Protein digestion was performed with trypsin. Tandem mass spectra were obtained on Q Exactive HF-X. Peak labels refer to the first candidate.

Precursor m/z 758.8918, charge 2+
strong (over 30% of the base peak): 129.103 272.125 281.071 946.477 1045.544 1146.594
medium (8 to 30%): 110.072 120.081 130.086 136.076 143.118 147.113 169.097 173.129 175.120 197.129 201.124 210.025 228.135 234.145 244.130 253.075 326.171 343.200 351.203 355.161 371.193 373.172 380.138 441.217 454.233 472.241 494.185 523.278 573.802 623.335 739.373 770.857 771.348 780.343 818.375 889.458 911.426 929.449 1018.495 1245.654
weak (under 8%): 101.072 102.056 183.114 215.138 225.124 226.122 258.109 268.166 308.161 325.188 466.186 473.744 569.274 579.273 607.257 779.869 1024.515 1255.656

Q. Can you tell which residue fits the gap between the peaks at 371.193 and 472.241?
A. Between the peaks lies a gap of 101.048, matching threonine (T), for which the residue mass is 101.048.

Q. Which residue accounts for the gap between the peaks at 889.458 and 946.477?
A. The two peaks differ by 57.019; this matches glycine (G), residue mass 57.021.

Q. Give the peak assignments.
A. imm. E at 102.056; y1-H2O at 129.103; y1-NH3 at 130.086; y1 at 147.113; int(VT-CO) at 173.129; int(VT-H2O) at 183.114; int(VT) at 201.124; y2 at 234.145; a3 at 244.130; b3 at 272.125; a4 at 343.200; b4 at 371.193; b5-H2O at 454.233; b5 at 472.241; y8^2+ at 473.744; y9^2+ at 523.278; y10^2+ at 573.802; y11^2+ at 623.335; y7 at 889.458; y8-NH3 at 929.449; y8 at 946.477; y9 at 1045.544; y10 at 1146.594; y11 at 1245.654

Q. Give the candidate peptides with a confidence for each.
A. GDVVTVGEC[Carbamidomethyl]RPLSK
Chance of being right: 0.99

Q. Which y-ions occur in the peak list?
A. y1, y2, y7, y8, y9, y10 and y11.

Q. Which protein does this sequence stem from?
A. Small ribosomal subunit protein uS17 (DPMN_011404, A0A9D4S2G2, Dreissena polymorpha), residues 134 to 147.